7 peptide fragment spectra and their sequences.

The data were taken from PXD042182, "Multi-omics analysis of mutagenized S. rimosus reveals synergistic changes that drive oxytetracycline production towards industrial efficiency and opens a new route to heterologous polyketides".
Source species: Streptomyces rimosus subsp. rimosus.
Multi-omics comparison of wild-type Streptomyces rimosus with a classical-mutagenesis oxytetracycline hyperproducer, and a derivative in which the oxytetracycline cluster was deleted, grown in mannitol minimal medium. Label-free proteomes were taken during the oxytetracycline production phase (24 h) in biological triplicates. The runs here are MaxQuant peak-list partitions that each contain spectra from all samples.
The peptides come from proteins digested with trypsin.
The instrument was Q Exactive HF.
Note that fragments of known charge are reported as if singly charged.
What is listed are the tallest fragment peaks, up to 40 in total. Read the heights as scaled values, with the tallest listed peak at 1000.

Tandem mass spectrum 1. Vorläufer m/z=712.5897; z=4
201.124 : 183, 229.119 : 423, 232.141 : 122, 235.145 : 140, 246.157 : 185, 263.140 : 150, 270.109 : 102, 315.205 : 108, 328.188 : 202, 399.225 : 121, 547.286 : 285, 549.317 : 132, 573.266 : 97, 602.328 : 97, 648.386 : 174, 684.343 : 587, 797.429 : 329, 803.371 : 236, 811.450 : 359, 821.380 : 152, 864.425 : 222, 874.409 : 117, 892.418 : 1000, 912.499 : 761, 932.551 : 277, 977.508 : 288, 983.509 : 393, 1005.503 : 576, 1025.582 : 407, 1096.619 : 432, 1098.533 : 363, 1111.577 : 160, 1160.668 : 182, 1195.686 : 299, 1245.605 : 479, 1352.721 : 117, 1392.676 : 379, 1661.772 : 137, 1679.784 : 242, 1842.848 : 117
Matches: {"TGREEFTALYGTEFFDWLHTAEAR": 0.99}
Modified residues: none
Formula: C130H183N33O40
Explained intensity: 56%
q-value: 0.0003
From protein: Multifunctional cyclase-dehydratase-3-O-methyl transferase TcmN (tcmN1, A0ABY3YTA2)
Assigned peaks:
201.124 : 183 ?, 229.119 : 423 ?, 232.141 : 122 ?, 235.145 : 140 ?, 246.157 : 185 y2, 263.140 : 150 ?, 270.109 : 102 ?, 315.205 : 108 ?, 328.188 : 202 ?, 399.225 : 121 ?, 547.286 : 285 y5, 549.317 : 132 ?, 573.266 : 97 b5, 602.328 : 97 ?, 648.386 : 174 ?, 684.343 : 587 y6, 797.429 : 329 y7, 803.371 : 236 b7-18, 811.450 : 359 ?, 821.380 : 152 b7, 864.425 : 222 a8, 874.409 : 117 b8-18, 892.418 : 1000 b8, 912.499 : 761 ?, 932.551 : 277 ?, 977.508 : 288 a9, 983.509 : 393 y8, 1005.503 : 576 b9, 1025.582 : 407 ?, 1096.619 : 432 ?, 1098.533 : 363 y9, 1111.577 : 160 ?, 1160.668 : 182 ?, 1195.686 : 299 ?, 1245.605 : 479 y10, 1352.721 : 117 ?, 1392.676 : 379 y11, 1661.772 : 137 y14-18, 1679.784 : 242 y14, 1842.848 : 117 y15

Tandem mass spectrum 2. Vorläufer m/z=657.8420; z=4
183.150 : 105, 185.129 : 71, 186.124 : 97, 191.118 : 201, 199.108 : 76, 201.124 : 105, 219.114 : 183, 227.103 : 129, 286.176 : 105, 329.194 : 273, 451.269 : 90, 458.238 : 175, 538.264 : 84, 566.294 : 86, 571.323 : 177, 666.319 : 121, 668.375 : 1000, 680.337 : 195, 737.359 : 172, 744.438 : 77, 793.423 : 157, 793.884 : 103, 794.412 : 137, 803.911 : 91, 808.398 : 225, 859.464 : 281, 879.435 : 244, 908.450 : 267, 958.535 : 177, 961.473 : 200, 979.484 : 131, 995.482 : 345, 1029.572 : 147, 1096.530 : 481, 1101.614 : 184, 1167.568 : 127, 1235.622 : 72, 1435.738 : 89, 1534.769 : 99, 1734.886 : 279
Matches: {"VTYGVLNLAHHETIGEPEPLEPGR": 0.90}
Modified residues: none
Formula: C117H182N32O37
Explained intensity: 28%
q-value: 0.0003
From protein: Cocaine esterase (cocE2, A0ABY3YVW6)
Assigned peaks:
183.150 : 105 ?, 185.129 : 71 ?, 186.124 : 97 ?, 191.118 : 201 ?, 199.108 : 76 ?, 201.124 : 105 b2, 219.114 : 183 ?, 227.103 : 129 ?, 286.176 : 105 ?, 329.194 : 273 y3, 451.269 : 90 ?, 458.238 : 175 y4, 538.264 : 84 ?, 566.294 : 86 ?, 571.323 : 177 y5, 666.319 : 121 ?, 668.375 : 1000 y6, 680.337 : 195 ?, 737.359 : 172 ?, 744.438 : 77 ?, 793.423 : 157 ?, 793.884 : 103 ?, 794.412 : 137 ?, 803.911 : 91 ?, 808.398 : 225 ?, 859.464 : 281 ?, 879.435 : 244 ?, 908.450 : 267 ?, 958.535 : 177 ?, 961.473 : 200 ?, 979.484 : 131 ?, 995.482 : 345 ?, 1029.572 : 147 ?, 1096.530 : 481 ?, 1101.614 : 184 ?, 1167.568 : 127 ?, 1235.622 : 72 ?, 1435.738 : 89 b13, 1534.769 : 99 ?, 1734.886 : 279 b16

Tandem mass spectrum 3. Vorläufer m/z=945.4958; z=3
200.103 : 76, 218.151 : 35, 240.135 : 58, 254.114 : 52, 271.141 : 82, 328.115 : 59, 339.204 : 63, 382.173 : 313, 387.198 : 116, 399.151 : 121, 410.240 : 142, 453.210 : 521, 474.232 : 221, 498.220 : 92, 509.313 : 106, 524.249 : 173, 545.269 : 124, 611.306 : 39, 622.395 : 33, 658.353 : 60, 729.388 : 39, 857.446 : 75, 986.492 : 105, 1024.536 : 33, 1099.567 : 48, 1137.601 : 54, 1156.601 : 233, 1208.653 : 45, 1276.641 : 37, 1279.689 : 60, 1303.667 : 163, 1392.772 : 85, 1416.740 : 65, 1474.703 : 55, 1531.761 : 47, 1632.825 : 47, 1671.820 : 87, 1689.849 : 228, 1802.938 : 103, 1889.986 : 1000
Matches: {"[Gln->pyro-Glu]-QAAQAAPAAVAVLGTDLFGLEQALASPDR": 0.99}
Modified residues: cyclisation to pyroglutamate on the N-terminus
Formula: C125H200N34O41
Explained intensity: 63%
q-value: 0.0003
From protein: Erythronolide synthase, modules 1 and 2 (eryA4, A0ABY3YT70)
Assigned peaks:
200.103 : 76 int AQ, 218.151 : 35 ?, 240.135 : 58 int AAP, 254.114 : 52 b3, 271.141 : 82 int AAQ, 328.115 : 59 ?, 339.204 : 63 int PAAV, 382.173 : 313 b4, 387.198 : 116 y3, 399.151 : 121 ?, 410.240 : 142 int PAAVA, 453.210 : 521 b5, 474.232 : 221 y4, 498.220 : 92 ?, 509.313 : 106 ?, 524.249 : 173 b6, 545.269 : 124 y5, 611.306 : 39 ?, 622.395 : 33 ?, 658.353 : 60 y6, 729.388 : 39 y7, 857.446 : 75 y8, 986.492 : 105 y9, 1024.536 : 33 ?, 1099.567 : 48 y10, 1137.601 : 54 ?, 1156.601 : 233 y11, 1208.653 : 45 ?, 1276.641 : 37 ?, 1279.689 : 60 ?, 1303.667 : 163 y12, 1392.772 : 85 ?, 1416.740 : 65 y13, 1474.703 : 55 ?, 1531.761 : 47 ?, 1632.825 : 47 y15, 1671.820 : 87 y16-18, 1689.849 : 228 y16, 1802.938 : 103 y17, 1889.986 : 1000 ?

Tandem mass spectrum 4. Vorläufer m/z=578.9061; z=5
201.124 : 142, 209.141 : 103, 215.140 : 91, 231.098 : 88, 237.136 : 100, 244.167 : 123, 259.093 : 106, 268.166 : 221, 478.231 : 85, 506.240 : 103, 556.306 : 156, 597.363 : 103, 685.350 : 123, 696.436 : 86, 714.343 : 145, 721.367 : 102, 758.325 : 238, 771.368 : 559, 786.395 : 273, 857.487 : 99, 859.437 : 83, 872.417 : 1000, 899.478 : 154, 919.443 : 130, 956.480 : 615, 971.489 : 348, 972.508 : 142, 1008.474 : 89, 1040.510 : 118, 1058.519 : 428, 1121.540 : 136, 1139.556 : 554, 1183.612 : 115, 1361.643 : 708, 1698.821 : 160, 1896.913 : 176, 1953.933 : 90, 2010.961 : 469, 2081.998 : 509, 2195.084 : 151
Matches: {"ITAPTLVIAGGPTSHIPQQHLHDMAER": 0.90}
Modified residues: none
Formula: C126H204N38O38S
Explained intensity: 35%
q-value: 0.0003
From protein: Tropinesterase (SRIMR7_35415, A0ABY3ZBA0)
Assigned peaks:
201.124 : 142 ?, 209.141 : 103 ?, 215.140 : 91 b2, 231.098 : 88 ?, 237.136 : 100 ?, 244.167 : 123 ?, 259.093 : 106 ?, 268.166 : 221 b3-18, 478.231 : 85 ?, 506.240 : 103 y4, 556.306 : 156 ?, 597.363 : 103 b6, 685.350 : 123 ?, 696.436 : 86 b7, 714.343 : 145 ?, 721.367 : 102 ?, 758.325 : 238 y6, 771.368 : 559 ?, 786.395 : 273 ?, 857.487 : 99 ?, 859.437 : 83 ?, 872.417 : 1000 ?, 899.478 : 154 ?, 919.443 : 130 ?, 956.480 : 615 ?, 971.489 : 348 ?, 972.508 : 142 ?, 1008.474 : 89 y8, 1040.510 : 118 ?, 1058.519 : 428 ?, 1121.540 : 136 ?, 1139.556 : 554 ?, 1183.612 : 115 ?, 1361.643 : 708 y11, 1698.821 : 160 y14, 1896.913 : 176 y16, 1953.933 : 90 y17, 2010.961 : 469 y18, 2081.998 : 509 y19, 2195.084 : 151 y20

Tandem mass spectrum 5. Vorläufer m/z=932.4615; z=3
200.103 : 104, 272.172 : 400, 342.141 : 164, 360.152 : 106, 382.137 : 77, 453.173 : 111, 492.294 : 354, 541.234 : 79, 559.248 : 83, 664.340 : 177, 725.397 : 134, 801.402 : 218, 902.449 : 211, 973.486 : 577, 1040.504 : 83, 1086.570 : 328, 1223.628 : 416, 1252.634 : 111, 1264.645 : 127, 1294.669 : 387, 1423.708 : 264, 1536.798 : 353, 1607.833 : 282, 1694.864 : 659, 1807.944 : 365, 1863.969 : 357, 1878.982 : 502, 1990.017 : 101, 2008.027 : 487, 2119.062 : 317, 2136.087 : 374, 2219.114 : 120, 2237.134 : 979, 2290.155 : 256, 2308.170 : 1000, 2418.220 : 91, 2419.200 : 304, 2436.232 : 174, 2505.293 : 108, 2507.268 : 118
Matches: {"GSGSAQATQEALSALEAHIATHGDGFLR": 0.99}
Modified residues: none
Formula: C118H187N37O42
Explained intensity: 87%
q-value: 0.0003
From protein: Antitoxin (SRIMR7_13220, A0ABY3YYJ5)
Assigned peaks:
200.103 : 104 int AQ, 272.172 : 400 ?, 342.141 : 164 b5-18, 360.152 : 106 b5, 382.137 : 77 ?, 453.173 : 111 ?, 492.294 : 354 y4, 541.234 : 79 b7-18, 559.248 : 83 b7, 664.340 : 177 y6, 725.397 : 134 ?, 801.402 : 218 y7, 902.449 : 211 y8, 973.486 : 577 y9, 1040.504 : 83 ?, 1086.570 : 328 y10, 1223.628 : 416 y11, 1252.634 : 111 ?, 1264.645 : 127 ?, 1294.669 : 387 y12, 1423.708 : 264 y13, 1536.798 : 353 y14, 1607.833 : 282 y15, 1694.864 : 659 y16, 1807.944 : 365 y17, 1863.969 : 357 ?, 1878.982 : 502 y18, 1990.017 : 101 y19-18, 2008.027 : 487 y19, 2119.062 : 317 y20-17, 2136.087 : 374 y20, 2219.114 : 120 y21-18, 2237.134 : 979 y21, 2290.155 : 256 y22-18, 2308.170 : 1000 y22, 2418.220 : 91 y23-18, 2419.200 : 304 y23-17, 2436.232 : 174 y23, 2505.293 : 108 ?, 2507.268 : 118 y24

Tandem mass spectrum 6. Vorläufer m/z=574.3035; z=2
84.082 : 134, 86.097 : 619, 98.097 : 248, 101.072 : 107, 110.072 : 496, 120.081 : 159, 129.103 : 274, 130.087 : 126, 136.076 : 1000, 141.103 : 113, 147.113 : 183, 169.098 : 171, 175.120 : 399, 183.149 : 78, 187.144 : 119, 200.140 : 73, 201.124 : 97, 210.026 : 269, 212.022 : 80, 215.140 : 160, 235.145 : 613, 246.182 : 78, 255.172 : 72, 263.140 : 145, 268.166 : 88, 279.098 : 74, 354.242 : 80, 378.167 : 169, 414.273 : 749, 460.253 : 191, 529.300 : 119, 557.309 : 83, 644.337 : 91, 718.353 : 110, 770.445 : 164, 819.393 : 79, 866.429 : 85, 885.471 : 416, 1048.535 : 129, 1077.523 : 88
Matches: {"VYDLQDPAVK": 0.99}
Modified residues: none
Formula: C52H82N12O17
Explained intensity: 64%
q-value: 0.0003
From protein: Tryptophan--tRNA ligase (trpS2, A0ABY3YZN8)
Assigned peaks:
84.082 : 134 immonium K-17, 86.097 : 619 immonium L/I, 98.097 : 248 ?, 101.072 : 107 immonium Q, 110.072 : 496 ?, 120.081 : 159 ?, 129.103 : 274 y1-18, 130.087 : 126 y1-17, 136.076 : 1000 immonium Y, 141.103 : 113 int PA-28, 147.113 : 183 y1, 169.098 : 171 int PA, 175.120 : 399 ?, 183.149 : 78 ?, 187.144 : 119 ?, 200.140 : 73 ?, 201.124 : 97 ?, 210.026 : 269 ?, 212.022 : 80 ?, 215.140 : 160 ?, 235.145 : 613 a2, 246.182 : 78 y2, 255.172 : 72 ?, 263.140 : 145 b2, 268.166 : 88 int PAV, 279.098 : 74 int YD, 354.242 : 80 ?, 378.167 : 169 b3, 414.273 : 749 y4, 460.253 : 191 ?, 529.300 : 119 y5, 557.309 : 83 ?, 644.337 : 91 ?, 718.353 : 110 ?, 770.445 : 164 y7, 819.393 : 79 ?, 866.429 : 85 ?, 885.471 : 416 y8, 1048.535 : 129 y9, 1077.523 : 88 ?

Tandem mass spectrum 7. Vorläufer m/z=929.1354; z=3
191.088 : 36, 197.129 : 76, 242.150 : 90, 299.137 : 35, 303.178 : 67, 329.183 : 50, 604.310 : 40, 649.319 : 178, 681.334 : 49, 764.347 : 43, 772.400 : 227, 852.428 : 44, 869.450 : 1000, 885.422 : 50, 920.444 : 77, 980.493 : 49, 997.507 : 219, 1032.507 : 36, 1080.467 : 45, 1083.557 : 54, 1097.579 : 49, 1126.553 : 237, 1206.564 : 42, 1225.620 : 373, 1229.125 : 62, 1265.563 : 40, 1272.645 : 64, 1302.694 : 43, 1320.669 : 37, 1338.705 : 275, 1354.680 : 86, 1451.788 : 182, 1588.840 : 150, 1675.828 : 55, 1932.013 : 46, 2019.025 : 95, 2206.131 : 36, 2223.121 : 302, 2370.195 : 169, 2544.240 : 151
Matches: {"AAVSSFGFSGTNAHLIVEQPPAATEQR": 0.99}
Modified residues: none
Formula: C122H189N35O40
Explained intensity: 80%
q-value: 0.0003
From protein: Erythronolide synthase, modules 1 and 2 (eryA4, A0ABY3YT70)
Assigned peaks:
191.088 : 36 ?, 197.129 : 76 ?, 242.150 : 90 b3, 299.137 : 35 ?, 303.178 : 67 y2, 329.183 : 50 b4, 604.310 : 40 y5, 649.319 : 178 ?, 681.334 : 49 ?, 764.347 : 43 ?, 772.400 : 227 y7, 852.428 : 44 y8-17, 869.450 : 1000 y8, 885.422 : 50 ?, 920.444 : 77 ?, 980.493 : 49 y9-17, 997.507 : 219 y9, 1032.507 : 36 ?, 1080.467 : 45 ?, 1083.557 : 54 y20(2+), 1097.579 : 49 ?, 1126.553 : 237 y10, 1206.564 : 42 ?, 1225.620 : 373 y11, 1229.125 : 62 y23(2+), 1265.563 : 40 ?, 1272.645 : 64 y24(2+), 1302.694 : 43 ?, 1320.669 : 37 ?, 1338.705 : 275 y12, 1354.680 : 86 ?, 1451.788 : 182 y13, 1588.840 : 150 y14, 1675.828 : 55 ?, 1932.013 : 46 y18, 2019.025 : 95 y19, 2206.131 : 36 ?, 2223.121 : 302 y21, 2370.195 : 169 y22, 2544.240 : 151 y24